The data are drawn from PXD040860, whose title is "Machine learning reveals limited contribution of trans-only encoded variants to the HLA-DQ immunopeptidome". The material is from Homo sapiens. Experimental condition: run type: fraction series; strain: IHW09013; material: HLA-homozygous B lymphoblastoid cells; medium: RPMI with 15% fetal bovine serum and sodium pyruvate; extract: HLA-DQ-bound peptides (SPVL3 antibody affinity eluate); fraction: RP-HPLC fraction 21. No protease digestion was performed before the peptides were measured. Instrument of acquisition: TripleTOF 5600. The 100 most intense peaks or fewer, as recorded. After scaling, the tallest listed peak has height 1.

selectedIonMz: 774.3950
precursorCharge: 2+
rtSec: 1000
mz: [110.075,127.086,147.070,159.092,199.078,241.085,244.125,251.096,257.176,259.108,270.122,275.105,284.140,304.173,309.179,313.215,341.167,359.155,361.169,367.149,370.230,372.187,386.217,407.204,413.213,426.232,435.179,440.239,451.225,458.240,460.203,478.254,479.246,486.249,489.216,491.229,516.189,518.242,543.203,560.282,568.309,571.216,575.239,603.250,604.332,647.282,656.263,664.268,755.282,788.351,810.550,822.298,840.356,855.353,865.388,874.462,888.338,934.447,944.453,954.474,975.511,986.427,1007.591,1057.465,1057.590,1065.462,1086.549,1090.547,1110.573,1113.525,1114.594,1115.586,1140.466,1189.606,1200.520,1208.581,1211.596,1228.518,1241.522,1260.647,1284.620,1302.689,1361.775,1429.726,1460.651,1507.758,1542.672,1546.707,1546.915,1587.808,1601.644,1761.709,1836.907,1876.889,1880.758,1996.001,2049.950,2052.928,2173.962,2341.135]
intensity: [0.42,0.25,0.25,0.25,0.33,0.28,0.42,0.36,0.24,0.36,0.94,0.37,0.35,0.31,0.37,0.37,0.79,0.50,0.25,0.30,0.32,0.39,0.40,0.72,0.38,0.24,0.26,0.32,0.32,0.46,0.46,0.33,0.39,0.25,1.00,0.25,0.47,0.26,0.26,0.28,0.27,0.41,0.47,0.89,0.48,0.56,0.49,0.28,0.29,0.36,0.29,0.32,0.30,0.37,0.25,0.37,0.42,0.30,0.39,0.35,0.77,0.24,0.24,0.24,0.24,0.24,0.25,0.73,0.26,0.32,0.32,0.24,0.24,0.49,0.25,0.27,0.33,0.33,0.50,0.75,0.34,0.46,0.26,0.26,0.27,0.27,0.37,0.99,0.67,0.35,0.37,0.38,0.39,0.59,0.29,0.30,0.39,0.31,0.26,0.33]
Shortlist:
1. WTAVDTAAQISEQK 99%
Mods: none; Chemical formula: C67H106N18O24; Precursor error: +8.2 ppm; Protein's organism: Homo sapiens
Fragment matches: y5 = 604.332; y8 = 874.462; y9 = 975.511; y10 = 1090.547; y11 = 1189.606; y12 = 1260.647; b4 = 458.240; b9 = 944.453; y9-H2O++ = 479.246; b2-H2O = 270.122; b3-H2O = 341.167; internal-TAA = 244.125; internal-DTAA = 359.155; internal-TAAQ = 372.187; immonium W = 159.092